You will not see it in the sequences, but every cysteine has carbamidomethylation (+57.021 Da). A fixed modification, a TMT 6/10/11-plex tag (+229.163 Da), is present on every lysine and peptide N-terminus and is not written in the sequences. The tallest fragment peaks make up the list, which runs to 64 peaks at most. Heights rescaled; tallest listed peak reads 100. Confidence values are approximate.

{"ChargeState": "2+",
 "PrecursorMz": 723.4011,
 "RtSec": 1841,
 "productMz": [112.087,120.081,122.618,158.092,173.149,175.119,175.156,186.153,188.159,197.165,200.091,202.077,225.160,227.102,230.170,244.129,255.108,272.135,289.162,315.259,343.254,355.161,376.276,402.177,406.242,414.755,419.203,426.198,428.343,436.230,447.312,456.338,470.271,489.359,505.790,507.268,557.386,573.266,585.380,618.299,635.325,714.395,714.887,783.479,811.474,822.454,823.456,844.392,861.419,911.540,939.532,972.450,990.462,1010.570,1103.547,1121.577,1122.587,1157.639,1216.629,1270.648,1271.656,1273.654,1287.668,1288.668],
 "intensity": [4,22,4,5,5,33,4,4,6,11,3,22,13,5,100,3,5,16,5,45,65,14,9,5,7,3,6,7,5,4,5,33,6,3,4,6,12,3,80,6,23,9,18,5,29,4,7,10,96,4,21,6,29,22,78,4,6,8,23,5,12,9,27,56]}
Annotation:
ion	m/z
Imm-R-NH3	112.087
Imm-F	120.081
y1-NH3	158.092
y1	175.119
EP internal	227.102
tag ion	230.170
y2-NH3	272.135
y2	289.162
a1	315.259
b1	343.254
PEQ internal	355.161
y3-NH3	419.203
PEQA internal	426.198
a2	428.343
y3	436.230
b2	456.338
y4	507.268
a3	557.386
PEQAF internal	573.266
b3	585.380
y5-NH3	618.299
y5	635.325
precursor-H2O^2+	714.395
precursor-NH3^2+	714.887
a5	783.479
b5	811.474
y7-NH3	844.392
y7	861.419
a6	911.540
b6	939.532
y8-H2O	972.450
y8	990.462
b7	1010.570
y9	1103.547
b8	1157.639
Call: IIEPEQAFNR
Posterior probability: 0.99
Not ruled out: -
Chemical formula: C62[13C]4H105N16[15N]O19; Theoretical neutral mass: 1444.7877 Da; Error: -0.0 ppm; Share of listed intensity explained: 75%; Bonds covered: 8 of 9; Neutral mass: 1444.788 Da

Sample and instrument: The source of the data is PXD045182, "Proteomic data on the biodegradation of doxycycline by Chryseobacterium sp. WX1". Organism: Chryseobacterium sp. P567. Recorded for this sample: strain: WX1; material: cells; time: 24 h; medium: doxycycline degradation medium. Enzyme used for proteolysis: trypsin. MS2 spectra: HCD, acquired on Orbitrap Exploris 480.